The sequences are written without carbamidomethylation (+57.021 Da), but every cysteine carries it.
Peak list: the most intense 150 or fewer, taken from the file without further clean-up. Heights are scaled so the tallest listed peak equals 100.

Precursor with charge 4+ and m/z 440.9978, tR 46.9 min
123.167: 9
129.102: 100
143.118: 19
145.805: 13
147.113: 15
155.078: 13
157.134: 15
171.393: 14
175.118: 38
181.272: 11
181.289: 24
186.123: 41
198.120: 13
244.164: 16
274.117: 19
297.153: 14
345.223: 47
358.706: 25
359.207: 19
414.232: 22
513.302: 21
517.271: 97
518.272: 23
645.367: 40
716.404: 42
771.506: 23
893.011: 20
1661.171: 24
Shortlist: {"GKLDVQFSGLAKGDAVR": 0.99}
PTMs: none; Monoisotopic mass: 1759.9581 Da; Backbone bonds with an ion: 8 of 16; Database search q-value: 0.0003; Protein: Filamin-A (Flna, Q8BTM8); Protein's organism: Mus musculus; Order not shown by the fragments: G1-K2, L3-D4, Q6-L10, G13-D14, A15-V16
Peak assignments: 175.118 is y1; 186.123 is b2; 345.223 is y3; 358.706 is y7²⁺; 359.207 is y7²⁺ M+1; 414.232 is b4; 513.302 is b5; 517.271 is y5; 518.272 is y5 M+1; 645.367 is y6; 716.404 is y7

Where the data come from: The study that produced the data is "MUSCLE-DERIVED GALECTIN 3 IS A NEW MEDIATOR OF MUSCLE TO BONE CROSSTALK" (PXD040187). The origin of the sample is Mus musculus. Protein cleavage by trypsin. MS used: Q Exactive.